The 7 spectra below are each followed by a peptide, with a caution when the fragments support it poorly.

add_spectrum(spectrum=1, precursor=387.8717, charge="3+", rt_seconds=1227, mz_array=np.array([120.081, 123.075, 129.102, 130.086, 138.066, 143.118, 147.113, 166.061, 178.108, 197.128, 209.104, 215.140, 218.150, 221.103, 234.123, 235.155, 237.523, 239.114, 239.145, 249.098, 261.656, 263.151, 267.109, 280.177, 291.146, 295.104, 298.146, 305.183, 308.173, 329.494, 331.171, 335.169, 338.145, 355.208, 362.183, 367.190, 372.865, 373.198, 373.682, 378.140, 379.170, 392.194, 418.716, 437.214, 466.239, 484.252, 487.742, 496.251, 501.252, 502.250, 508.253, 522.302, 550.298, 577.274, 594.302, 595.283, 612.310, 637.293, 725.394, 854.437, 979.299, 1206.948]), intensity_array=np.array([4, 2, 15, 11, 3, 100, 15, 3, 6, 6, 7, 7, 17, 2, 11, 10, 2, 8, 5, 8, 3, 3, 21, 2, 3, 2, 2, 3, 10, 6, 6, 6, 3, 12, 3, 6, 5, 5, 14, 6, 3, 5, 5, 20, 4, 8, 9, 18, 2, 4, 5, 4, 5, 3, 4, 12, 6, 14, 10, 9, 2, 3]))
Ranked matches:
1. (+57.02)-IHELQEHAK (90%)
Fragment matches: [(147.113, "y1"), (218.150, "y2"), (355.208, "y3"), (178.108, "y3++"), (484.252, "y4"), (612.310, "y5"), (725.394, "y6"), (854.437, "y7"), (496.251, "y8++"), (308.173, "b2"), (437.214, "b3"), (550.298, "b4"), (508.253, "b8++"), (129.102, "y1-H2O"), (130.086, "y1-NH3"), (466.239, "y4-H2O"), (594.302, "y5-H2O"), (595.283, "y5-NH3"), (298.146, "y5-NH3++"), (418.716, "y7-H2O++"), (487.742, "y8-NH3++"), (331.171, "b5-NH3++"), (143.118, "a1"), (280.177, "a2"), (522.302, "a4"), (209.104, "int HA"), (239.114, "int HE-CO"), (249.098, "int HE-H2O"), (267.109, "int HE"), (338.145, "int EHA")]

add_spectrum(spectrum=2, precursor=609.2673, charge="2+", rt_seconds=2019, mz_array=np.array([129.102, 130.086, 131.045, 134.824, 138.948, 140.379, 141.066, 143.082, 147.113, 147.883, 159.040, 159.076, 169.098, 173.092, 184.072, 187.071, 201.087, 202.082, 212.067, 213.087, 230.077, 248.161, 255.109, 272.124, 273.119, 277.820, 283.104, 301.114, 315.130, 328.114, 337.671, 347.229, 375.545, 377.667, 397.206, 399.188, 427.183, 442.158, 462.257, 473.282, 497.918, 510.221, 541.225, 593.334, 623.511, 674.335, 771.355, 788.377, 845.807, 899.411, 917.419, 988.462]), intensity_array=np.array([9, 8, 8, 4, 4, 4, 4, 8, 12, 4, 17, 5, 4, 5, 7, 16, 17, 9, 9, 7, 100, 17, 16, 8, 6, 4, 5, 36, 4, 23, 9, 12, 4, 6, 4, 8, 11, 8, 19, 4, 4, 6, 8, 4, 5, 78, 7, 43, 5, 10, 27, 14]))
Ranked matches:
1. (+43.01)-DAAENPDDVTK (90%)
Fragment matches: [(147.113, "y1"), (248.161, "y2"), (347.229, "y3"), (462.257, "y4"), (674.335, "y6"), (337.671, "y6++"), (788.377, "y7"), (917.419, "y8"), (988.462, "y9"), (159.040, "b1"), (230.077, "b2"), (301.114, "b3"), (129.102, "y1-H2O"), (130.086, "y1-NH3"), (771.355, "y7-NH3"), (899.411, "y8-H2O"), (212.067, "b2-H2O"), (283.104, "b3-H2O"), (131.045, "a1"), (202.082, "a2"), (273.119, "a3"), (143.082, "int AA"), (173.092, "int AE-CO"), (201.087, "int AE"), (213.087, "int PD"), (272.124, "int AAE"), (315.130, "int AEN"), (328.114, "int PDD"), (427.183, "int PDDV"), (442.158, "int NPDD")]

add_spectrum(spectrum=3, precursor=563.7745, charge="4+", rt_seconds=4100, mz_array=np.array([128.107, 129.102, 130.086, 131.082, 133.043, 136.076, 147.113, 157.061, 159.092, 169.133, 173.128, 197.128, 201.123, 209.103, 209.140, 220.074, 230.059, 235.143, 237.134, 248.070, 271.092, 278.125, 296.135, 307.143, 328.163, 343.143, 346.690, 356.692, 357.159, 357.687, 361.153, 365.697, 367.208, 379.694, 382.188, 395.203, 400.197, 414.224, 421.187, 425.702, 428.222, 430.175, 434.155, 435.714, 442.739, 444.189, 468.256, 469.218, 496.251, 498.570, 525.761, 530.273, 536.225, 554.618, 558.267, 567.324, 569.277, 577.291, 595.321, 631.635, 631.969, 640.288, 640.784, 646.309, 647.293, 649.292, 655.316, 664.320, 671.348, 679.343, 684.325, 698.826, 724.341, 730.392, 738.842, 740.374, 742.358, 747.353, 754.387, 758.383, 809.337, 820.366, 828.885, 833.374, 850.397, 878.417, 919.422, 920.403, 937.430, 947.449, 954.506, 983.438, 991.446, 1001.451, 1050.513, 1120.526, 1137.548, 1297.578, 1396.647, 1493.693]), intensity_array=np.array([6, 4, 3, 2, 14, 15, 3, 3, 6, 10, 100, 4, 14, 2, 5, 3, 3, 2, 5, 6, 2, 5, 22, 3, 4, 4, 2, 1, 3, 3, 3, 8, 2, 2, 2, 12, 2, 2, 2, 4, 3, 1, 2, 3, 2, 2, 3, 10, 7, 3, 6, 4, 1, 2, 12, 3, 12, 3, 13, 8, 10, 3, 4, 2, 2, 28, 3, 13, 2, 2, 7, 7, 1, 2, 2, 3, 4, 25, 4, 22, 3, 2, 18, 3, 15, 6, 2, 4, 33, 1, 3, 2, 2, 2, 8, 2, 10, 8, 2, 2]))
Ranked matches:
1. SISAHVYPVC(+57.02)SLSWSRNC(+57.02)K via the M+1 peak (99%)
Fragment matches: [(147.113, "y1"), (307.143, "y2"), (421.187, "y3"), (577.291, "y4"), (664.320, "y5"), (850.397, "y6"), (425.702, "y6++"), (937.430, "y7"), (469.218, "y7++"), (1050.513, "y8"), (525.761, "y8++"), (1137.548, "y9"), (569.277, "y9++"), (1297.578, "y10"), (649.292, "y10++"), (1396.647, "y11"), (698.826, "y11++"), (1493.693, "y12"), (747.353, "y12++"), (498.570, "y12+++"), (828.885, "y13++"), (878.417, "y14++"), (631.635, "y15+++"), (655.316, "y16+++"), (684.325, "y17+++"), (201.123, "b2"), (496.251, "b5"), (595.321, "b6"), (758.383, "b7"), (379.694, "b7++"), (428.222, "b8++"), (954.506, "b9"), (129.102, "y1-H2O"), (130.086, "y1-NH3"), (646.309, "y5-H2O"), (647.293, "y5-NH3"), (833.374, "y6-NH3"), (919.422, "y7-H2O"), (920.403, "y7-NH3"), (1120.526, "y9-NH3"), (640.288, "y10-H2O++"), (640.784, "y10-NH3++"), (738.842, "y12-NH3++"), (820.366, "y13-NH3++"), (740.374, "b7-H2O"), (173.128, "a2"), (468.256, "a5"), (567.324, "a6"), (730.392, "a7"), (169.133, "int PV-CO"), (197.128, "int PV"), (209.103, "int AH"), (209.140, "int HV-CO"), (220.074, "int C(+57.02)S-CO"), (230.059, "int C(+57.02)S-H2O"), (237.134, "int HV"), (248.070, "int C(+57.02)S"), (278.125, "int SAH-H2O"), (296.135, "int SAH"), (343.143, "int C(+57.02)SL-H2O"), (357.159, "int PVC(+57.02)"), (361.153, "int C(+57.02)SL"), (395.203, "int SAHV"), (400.197, "int HVY"), (444.189, "int PVC(+57.02)S"), (133.043, "Imm-C(cam)"), (136.076, "Imm-Y"), (159.092, "Imm-W"), (631.969, "y15+++ isotope")]

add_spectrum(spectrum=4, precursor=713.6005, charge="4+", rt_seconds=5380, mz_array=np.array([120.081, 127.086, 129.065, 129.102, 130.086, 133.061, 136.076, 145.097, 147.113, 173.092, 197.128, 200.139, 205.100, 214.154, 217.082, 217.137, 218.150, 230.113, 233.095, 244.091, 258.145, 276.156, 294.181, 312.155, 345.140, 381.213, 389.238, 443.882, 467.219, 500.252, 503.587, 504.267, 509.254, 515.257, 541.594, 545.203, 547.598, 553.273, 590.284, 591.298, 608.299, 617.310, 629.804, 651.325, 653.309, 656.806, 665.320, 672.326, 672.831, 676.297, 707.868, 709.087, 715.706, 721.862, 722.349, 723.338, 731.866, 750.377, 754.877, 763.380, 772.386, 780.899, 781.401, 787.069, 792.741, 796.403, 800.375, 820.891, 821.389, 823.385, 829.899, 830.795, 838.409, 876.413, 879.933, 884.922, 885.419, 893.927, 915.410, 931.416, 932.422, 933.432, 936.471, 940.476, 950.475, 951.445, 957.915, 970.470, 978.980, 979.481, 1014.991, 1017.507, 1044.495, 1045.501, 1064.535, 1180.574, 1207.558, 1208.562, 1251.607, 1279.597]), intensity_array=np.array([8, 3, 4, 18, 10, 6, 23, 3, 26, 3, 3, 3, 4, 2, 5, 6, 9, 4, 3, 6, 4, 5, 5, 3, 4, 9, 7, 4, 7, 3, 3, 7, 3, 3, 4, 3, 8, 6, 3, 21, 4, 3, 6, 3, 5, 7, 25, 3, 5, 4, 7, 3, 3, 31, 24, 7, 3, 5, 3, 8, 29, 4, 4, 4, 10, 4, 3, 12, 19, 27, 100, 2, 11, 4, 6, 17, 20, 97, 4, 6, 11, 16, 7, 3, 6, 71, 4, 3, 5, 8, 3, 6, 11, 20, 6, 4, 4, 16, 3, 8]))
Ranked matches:
1. QLSDRRNEC(+57.02)VALTDQIGATMSDLEK via the M+1 peak (99%)
Fragment matches: [(147.113, "y1"), (276.156, "y2"), (389.238, "y3"), (504.267, "y4"), (591.298, "y5"), (823.385, "y7"), (951.445, "y9"), (1064.535, "y10"), (500.252, "b8++"), (629.804, "b10++"), (665.320, "b11++"), (443.882, "b11+++"), (721.862, "b12++"), (772.386, "b13++"), (515.257, "b13+++"), (829.899, "b14++"), (893.927, "b15++"), (950.475, "b16++"), (978.980, "b17++"), (821.389, "b22+++"), (129.102, "y1-H2O"), (130.086, "y1-NH3"), (258.145, "y2-H2O"), (876.413, "y8-H2O"), (933.432, "y9-H2O"), (467.219, "y9-H2O++"), (312.155, "b3-NH3"), (656.806, "b11-NH3++"), (763.380, "b13-H2O++"), (820.891, "b14-H2O++"), (884.922, "b15-H2O++"), (885.419, "b15-NH3++"), (970.470, "b17-NH3++"), (1279.597, "b23-NH3++"), (214.154, "a2"), (709.087, "prec-NH3++++"), (129.065, "int GA"), (145.097, "int AT-CO"), (173.092, "int AT"), (205.100, "int TM-CO"), (217.082, "int TD"), (230.113, "int GAT"), (233.095, "int TM"), (244.091, "int NE"), (345.140, "int TDQ"), (979.481, "b17++ isotope")]

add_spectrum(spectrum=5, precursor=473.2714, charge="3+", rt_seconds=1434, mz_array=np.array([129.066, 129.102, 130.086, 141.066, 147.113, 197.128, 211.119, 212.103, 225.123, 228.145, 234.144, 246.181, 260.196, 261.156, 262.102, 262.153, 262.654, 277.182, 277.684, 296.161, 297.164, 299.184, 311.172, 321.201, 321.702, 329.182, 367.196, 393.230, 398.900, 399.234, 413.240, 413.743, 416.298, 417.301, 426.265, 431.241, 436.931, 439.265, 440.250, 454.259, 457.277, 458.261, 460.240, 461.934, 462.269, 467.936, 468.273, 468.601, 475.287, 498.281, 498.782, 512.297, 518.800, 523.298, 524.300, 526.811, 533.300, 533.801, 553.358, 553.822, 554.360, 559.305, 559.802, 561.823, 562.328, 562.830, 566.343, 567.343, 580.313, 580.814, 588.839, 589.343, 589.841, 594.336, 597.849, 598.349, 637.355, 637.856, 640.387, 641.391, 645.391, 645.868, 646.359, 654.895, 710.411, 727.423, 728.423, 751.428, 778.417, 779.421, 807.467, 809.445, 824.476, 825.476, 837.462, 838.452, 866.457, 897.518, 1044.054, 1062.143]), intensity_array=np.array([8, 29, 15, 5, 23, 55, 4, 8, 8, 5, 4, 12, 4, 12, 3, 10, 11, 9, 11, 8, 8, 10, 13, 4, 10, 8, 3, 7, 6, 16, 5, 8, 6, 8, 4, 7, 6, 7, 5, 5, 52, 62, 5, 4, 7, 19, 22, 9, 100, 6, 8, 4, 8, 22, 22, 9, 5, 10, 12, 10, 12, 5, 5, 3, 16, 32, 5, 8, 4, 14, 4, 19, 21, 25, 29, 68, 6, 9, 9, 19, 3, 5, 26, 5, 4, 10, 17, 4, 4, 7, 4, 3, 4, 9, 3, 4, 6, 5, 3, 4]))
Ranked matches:
1. (-18.01)-ELAARAPSSHRLK (65%)
Fragment matches: [(147.113, "y1"), (260.196, "y2"), (416.298, "y3"), (553.358, "y4"), (277.182, "y4++"), (640.387, "y5"), (727.423, "y6"), (824.476, "y7"), (561.823, "y10++"), (225.123, "b2"), (296.161, "b3"), (367.196, "b4"), (523.298, "b5"), (262.153, "b5++"), (594.336, "b6"), (778.417, "b8"), (129.102, "y1-H2O"), (130.086, "y1-NH3"), (588.839, "y11-NH3++"), (197.128, "a2"), (566.343, "a6")]

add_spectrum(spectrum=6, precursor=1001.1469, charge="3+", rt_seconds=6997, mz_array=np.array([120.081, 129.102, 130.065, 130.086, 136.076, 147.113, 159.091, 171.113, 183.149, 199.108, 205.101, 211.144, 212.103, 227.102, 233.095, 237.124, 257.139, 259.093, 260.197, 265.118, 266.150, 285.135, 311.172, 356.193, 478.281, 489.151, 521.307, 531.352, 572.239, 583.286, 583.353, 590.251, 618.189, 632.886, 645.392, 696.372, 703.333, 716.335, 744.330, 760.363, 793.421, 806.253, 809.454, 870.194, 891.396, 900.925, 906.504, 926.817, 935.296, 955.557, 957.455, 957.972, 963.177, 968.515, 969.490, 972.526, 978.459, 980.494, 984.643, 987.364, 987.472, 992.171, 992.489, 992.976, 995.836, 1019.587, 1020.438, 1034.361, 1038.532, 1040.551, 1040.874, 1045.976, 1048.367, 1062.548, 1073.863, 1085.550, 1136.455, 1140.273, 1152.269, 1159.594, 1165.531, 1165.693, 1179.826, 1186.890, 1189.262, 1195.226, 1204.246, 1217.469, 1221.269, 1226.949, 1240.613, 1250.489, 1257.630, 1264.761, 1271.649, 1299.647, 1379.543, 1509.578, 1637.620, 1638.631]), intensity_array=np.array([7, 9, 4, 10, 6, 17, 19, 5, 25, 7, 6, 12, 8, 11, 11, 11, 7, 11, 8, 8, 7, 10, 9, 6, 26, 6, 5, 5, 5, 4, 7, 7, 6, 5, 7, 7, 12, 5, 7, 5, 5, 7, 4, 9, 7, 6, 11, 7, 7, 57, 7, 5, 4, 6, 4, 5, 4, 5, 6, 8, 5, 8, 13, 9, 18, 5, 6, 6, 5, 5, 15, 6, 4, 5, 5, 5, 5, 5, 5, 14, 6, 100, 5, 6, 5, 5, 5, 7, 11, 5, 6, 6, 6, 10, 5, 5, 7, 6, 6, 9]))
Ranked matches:
1. TMLEDLGMEDDEEEVVPLPNVNSAILK via the M+1 peak (90%)
Fragment matches: [(147.113, "y1"), (260.197, "y2"), (531.352, "y5"), (645.392, "y6"), (955.557, "y9"), (478.281, "y9++"), (1165.693, "y11"), (583.353, "y11++"), (1264.761, "y12"), (632.886, "y12++"), (233.095, "b2"), (590.251, "b5"), (703.333, "b6"), (891.396, "b8"), (1020.438, "b9"), (1250.489, "b11"), (1379.543, "b12"), (1637.620, "b14"), (129.102, "y1-H2O"), (130.086, "y1-NH3"), (572.239, "b5-H2O"), (205.101, "a2"), (311.172, "int PNV"), (521.307, "int PLPNV"), (583.286, "int PNVNSA"), (1638.631, "b14 isotope")]

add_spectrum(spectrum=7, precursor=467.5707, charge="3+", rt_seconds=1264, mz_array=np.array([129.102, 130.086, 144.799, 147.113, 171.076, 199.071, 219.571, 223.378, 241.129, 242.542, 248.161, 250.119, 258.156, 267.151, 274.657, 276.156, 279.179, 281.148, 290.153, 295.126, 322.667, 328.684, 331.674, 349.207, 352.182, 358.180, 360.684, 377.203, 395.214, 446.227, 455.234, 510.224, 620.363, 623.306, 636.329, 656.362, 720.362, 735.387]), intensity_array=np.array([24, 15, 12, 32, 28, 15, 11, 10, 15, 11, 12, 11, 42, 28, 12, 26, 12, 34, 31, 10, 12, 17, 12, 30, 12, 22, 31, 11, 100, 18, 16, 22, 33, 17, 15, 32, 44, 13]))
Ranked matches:
1. TRHPSTPLM(+15.99)SEK via the M+1 peak (99%)
Fragment matches: [(147.113, "y1"), (276.156, "y2"), (510.224, "y4"), (623.306, "y5"), (720.362, "y6"), (360.684, "y6++"), (258.156, "b2"), (395.214, "b3"), (290.153, "b5++"), (129.102, "y1-H2O"), (130.086, "y1-NH3"), (446.227, "y4-CH4SO"), (656.362, "y6-CH4SO"), (328.684, "y6-CH4SO++"), (241.129, "b2-NH3"), (377.203, "b3-H2O"), (281.148, "b5-H2O++"), (331.674, "b6-H2O++"), (358.180, "int PLM(+15.99)")]

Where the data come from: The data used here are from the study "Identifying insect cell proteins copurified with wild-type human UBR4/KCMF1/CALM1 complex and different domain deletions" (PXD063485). Sample species: Trichoplusia ni. Human UBR4/KCMF1/CALM1 E4 ubiquitin ligase complexes (wild type and deletions of the KCMF1 ZZ-DZB domain, the UBR4 BS2 domain or the UBR4 UBL domain) were purified from insect cells. LC-MS identified insect proteins that copurify with the complexes, looking for proteins lost on domain deletion. Digests with three proteases were used to map the native N-termini of the copurified proteins. Each run is a combined search result covering several complex variants. Complexes overexpressed in High Five cells, purified by HisTrap and size-exclusion chromatography; in-solution urea denaturation, DTT/IAA, digestion with trypsin, LysC or AspN (semi-specific N-terminal search); Orbitrap Exploris 480. Protease used: trypsin. Measured on Orbitrap Exploris 480 (HCD).